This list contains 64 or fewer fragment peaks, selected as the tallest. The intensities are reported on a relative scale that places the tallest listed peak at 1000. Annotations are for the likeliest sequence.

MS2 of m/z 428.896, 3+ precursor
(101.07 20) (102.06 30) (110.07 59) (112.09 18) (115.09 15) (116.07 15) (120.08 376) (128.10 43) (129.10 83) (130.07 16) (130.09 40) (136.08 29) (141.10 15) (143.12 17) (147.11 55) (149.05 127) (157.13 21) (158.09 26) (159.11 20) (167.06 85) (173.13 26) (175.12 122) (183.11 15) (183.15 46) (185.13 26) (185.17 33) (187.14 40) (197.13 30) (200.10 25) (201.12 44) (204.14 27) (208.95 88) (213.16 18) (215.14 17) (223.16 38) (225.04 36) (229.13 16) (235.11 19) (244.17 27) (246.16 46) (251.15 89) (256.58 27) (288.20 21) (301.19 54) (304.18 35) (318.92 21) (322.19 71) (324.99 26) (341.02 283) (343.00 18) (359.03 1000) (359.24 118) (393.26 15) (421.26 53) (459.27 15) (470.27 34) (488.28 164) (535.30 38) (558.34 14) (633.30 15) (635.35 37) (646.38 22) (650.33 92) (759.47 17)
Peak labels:
175.12  y1 +R
246.16  y2 +A
359.24  y3 +L
488.28  y4 +E
635.35  y5 +F
251.15  b2 +HL
322.19  b3 +A
421.26  b4 +V
535.30  b5 +N
650.33  b6 +D
158.09  y1-NH3
229.13  y2-NH3
470.27  y4-H2O
304.18  b3-H2O
633.30  b6-NH3
223.16  a2
393.26  a4
102.06  immonium E
110.07  immonium H
112.09  immonium R-NH3
120.08  immonium F
Plausible peptides:
1. HLAVNDFELAR 0.99
Protein: Peptidyl-prolyl cis-trans isomerase FKBP4 (FKBP4, Q02790)
Residues: 363-373
Protein's organism: Homo sapiens
Observed mass: 1283.666 Da
Termini: one end was not made by the enzyme

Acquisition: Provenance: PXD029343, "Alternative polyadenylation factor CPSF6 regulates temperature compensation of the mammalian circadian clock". The sample under study is from Homo sapiens. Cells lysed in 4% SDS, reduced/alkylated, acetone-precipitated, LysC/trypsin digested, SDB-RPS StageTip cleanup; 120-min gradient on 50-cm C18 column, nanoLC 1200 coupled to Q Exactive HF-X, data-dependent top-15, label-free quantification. Recorded for this sample: strain: U-2 OS; material: cells. The sample was digested using trypsin. Frag. method: HCD.